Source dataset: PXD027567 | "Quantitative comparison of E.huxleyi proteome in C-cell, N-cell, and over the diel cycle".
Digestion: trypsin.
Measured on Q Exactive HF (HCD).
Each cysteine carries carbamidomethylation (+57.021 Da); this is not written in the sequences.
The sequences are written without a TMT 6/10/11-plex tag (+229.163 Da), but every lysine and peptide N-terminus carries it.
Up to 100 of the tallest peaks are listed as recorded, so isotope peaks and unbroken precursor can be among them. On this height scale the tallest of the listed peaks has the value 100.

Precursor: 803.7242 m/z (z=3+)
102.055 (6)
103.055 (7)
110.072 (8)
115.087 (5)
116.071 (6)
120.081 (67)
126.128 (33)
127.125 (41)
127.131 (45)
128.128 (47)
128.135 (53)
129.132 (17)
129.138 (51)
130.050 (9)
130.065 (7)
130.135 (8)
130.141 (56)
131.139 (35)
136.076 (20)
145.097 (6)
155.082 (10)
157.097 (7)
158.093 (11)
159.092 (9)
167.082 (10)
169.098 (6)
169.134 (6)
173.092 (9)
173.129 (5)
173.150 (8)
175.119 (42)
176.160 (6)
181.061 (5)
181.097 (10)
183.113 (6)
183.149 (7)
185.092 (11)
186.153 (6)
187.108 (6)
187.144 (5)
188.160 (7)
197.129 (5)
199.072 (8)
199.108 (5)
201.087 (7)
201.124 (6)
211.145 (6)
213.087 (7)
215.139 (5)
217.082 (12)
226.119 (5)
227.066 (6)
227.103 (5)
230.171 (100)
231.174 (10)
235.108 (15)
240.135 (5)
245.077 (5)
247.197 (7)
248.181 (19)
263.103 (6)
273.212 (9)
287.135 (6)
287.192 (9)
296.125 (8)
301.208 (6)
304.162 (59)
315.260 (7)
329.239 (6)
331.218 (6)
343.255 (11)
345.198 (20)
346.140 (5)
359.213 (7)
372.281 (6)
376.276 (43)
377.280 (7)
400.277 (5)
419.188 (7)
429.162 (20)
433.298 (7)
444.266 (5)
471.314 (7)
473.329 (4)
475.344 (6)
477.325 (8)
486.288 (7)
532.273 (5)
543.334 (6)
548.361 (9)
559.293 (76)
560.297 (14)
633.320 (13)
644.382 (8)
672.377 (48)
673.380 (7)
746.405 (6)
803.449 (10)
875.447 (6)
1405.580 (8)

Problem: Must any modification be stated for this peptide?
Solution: Modifications to report: none.

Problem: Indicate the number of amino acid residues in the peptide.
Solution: Number of residues: 19.

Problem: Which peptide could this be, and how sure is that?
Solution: DVDLPSEDFDTAELTLDER (confidence 99%)

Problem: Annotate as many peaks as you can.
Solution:
| m/z | ion |
|---|---|
| 230.171 | tag ion |
| 559.293 | b3 |
| 120.081 | Imm-F |
| 304.162 | y2 |
| 130.141 | reporter |
| 128.135 | reporter |
| 129.138 | reporter |
| 672.377 | b4 |
| 128.128 | reporter |
| 127.131 | reporter |
| 175.119 | y1 |
| 127.125 | reporter |
| 131.139 | reporter |
| 126.128 | reporter |
| 345.198 | b1 |
| 429.162 | int. PSED |
| 129.132 | reporter |
| 560.297 | b3 isotope |
| 633.320 | y5 |
| 158.093 | y1-NH3 |
| 231.174 | tag ion isotope |
| 130.135 | reporter |
| 644.382 | a4 |
| 673.380 | b4 isotope |
| 419.188 | y3 |
| 875.447 | y7 |
| 746.405 | y6 |
| 287.135 | y2-NH3 |
| 102.055 | Imm-E |
| 532.273 | y4 |
| 444.266 | b2 |

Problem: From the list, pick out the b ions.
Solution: b1, b2, b3 and b4.

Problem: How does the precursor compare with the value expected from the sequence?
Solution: Computed m/z 803.7217, giving +3.1 ppm error.

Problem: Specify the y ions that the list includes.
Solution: y1, y2, y3, y4, y5, y6 and y7.

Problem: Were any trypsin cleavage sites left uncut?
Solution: The peptide contains none.